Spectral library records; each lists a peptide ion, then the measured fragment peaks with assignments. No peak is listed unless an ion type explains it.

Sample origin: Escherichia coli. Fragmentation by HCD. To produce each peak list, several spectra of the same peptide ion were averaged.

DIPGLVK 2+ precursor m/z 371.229
- 70.066 16.4 [immonium P]
- 72.082 11.1 [immonium V]
- 84.081 7.2 [immonium K-NH3]
- 86.097 43.5 [immonium L/I]
- 88.040 3.0 [a1]
- 127.087 1.1 [int PG-CO]
- 129.103 10.6 [y1-H2O]
- 130.087 5.0 [y1-NH3]
- 143.118 1.0 [int GL-CO]
- 147.113 9.0 [y1]
- 155.082 14.0 [int PG]
- 171.113 1.2 [int GL]
- 185.165 3.7 [int LV-CO]
- 201.124 100.0 [a2]
- 213.160 1.1 [int LV]
- 228.171 1.4 [y2-H2O]
- 229.118 4.4 [b2]
- 246.182 8.5 [y2]
- 257.174 15.3 [y5++]
- 359.269 1.8 [y3]
- 367.235 8.6 [int PGLV]
- 416.288 7.0 [y4]
- 513.341 23.3 [y5]
Confidence: near certain

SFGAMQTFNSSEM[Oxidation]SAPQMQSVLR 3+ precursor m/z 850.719
- 335.172 3.5 [a4]
- 345.156 4.8 [b4-H2O]
- 361.152 1.6 [int MQT]
- 363.165 9.1 [b4]
- 387.272 2.7 [y3]
- 446.205 2.3 [int MQSV]
- 466.215 2.0 [a5]
- 474.304 12.6 [y4]
- 476.197 4.7 [b5-H2O]
- 494.208 3.1 [b5]
- 602.364 11.5 [y5]
- 604.256 3.7 [b6-H2O]
- 622.267 4.7 [b6]
- 705.303 5.2 [b7-H2O]
- 706.298 2.5 [b7-H2O iso1]
- 723.318 5.3 [b7]
- 733.407 9.1 [y6]
- 852.372 3.8 [b8-H2O]
- 958.515 100.0 [y8]
- 984.430 2.9 [b9]
- 1029.552 25.6 [y9]
- 1071.459 3.1 [b10]
- 1099.563 4.9 [y10-NH3]
- 1116.582 28.9 [y10]
- 1287.544 4.8 [b12]
Confidence: near certain

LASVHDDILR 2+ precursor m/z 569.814
- 110.072 92.1 [immonium H]
- 157.133 29.1 [a2]
- 175.119 31.5 [y1]
- 185.128 33.3 [b2]
- 240.134 27.6 [int ASV-H2O]
- 254.150 22.0 [b3-H2O]
- 258.145 69.1 [int ASV]
- 272.160 24.3 [b3]
- 384.703 70.8 [y6++]
- 401.286 14.7 [y3]
- 434.238 15.4 [y7++]
- 477.754 31.1 [y8++]
- 513.268 100.0 [y9++]
- 516.315 18.6 [y4]
- 560.806 21.4 [precursor-H2O++]
- 631.340 39.6 [y5]
- 768.398 76.5 [y6]
- 867.468 14.6 [y7]
- 954.501 37.2 [y8]
- 1025.527 25.6 [y9]
Confidence: near certain